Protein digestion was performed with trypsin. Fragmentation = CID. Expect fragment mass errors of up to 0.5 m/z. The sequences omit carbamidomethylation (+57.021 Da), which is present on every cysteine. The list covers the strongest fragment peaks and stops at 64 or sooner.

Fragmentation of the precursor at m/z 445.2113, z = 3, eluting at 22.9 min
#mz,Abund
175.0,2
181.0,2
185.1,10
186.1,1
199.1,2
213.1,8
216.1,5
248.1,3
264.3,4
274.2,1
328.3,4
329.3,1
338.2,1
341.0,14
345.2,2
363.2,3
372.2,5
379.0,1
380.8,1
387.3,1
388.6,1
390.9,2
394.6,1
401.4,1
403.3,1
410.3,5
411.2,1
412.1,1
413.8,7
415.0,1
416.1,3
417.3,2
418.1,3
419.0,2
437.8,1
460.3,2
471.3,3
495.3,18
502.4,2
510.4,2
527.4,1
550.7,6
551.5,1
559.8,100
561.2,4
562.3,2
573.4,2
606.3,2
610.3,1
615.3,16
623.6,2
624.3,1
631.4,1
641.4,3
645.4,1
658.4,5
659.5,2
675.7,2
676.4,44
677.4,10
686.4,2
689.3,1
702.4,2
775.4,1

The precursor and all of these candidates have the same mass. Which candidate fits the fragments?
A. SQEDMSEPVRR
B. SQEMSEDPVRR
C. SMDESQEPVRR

A

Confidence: very strong
Assignments: 216.1 (b2), 264.3 (y4^2), 345.2 (b3), 372.2 (y6^2), 460.3 (b4), 495.3 (y8^2), 559.8 (y9^2)